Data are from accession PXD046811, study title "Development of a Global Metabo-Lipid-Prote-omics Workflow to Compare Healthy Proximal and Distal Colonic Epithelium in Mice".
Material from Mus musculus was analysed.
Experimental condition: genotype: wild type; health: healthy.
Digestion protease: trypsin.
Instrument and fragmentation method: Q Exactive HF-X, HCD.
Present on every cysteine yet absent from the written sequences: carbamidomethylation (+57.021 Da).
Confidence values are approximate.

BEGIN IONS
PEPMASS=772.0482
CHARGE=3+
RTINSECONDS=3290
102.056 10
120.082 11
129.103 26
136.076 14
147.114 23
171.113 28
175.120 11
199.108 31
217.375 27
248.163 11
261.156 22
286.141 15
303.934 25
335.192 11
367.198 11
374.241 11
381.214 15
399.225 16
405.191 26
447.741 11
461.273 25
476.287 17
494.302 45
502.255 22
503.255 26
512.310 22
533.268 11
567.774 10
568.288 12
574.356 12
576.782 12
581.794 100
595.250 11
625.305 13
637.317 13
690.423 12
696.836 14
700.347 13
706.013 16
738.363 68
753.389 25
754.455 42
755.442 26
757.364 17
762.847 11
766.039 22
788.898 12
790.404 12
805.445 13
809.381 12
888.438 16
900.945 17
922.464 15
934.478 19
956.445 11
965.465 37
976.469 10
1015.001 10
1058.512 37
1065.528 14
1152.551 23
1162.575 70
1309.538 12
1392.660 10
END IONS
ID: TPSVESHALTEPMEDKNISTK, 99%
Molecular formula: C97H160N26O37S
Calculated monoisotopic mass: 2313.1158 Da
Matched intensity: 63%
Backbone bonds with an ion: 16 of 20
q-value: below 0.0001
From protein: Myosin XVB (Myo15b, I7HPW8)
Observed mass: 2313.123 Da
Order not shown by the fragments: S6-H7, T10-E11, K16-I18
Ion assignments:
147.114: y1
248.163: y2
335.192: y3
690.423: y6
805.445: y7
934.478: y8
1065.528: y9
533.268: y9^2+
1162.575: y10
581.794: y10^2+
1392.660: y12
696.836: y12^2+
753.389: y13^2+
788.898: y14^2+
900.945: y16^2+
965.465: y17^2+
1015.001: y18^2+
1058.512: y19^2+
706.013: y19^3+
738.363: y20^3+
199.108: b2
286.141: b3
809.381: b8
405.191: b8^2+
922.464: b9
1152.551: b11
576.782: b11^2+
625.305: b12^2+
129.103: y1-H2O
637.317: y11-H2O^2+
956.445: y17-H2O^2+
367.198: b4-H2O
503.255: b10-H2O^2+
567.774: b11-H2O^2+
171.113: a2
766.039: precursor-H2O^3+
102.056: immonium E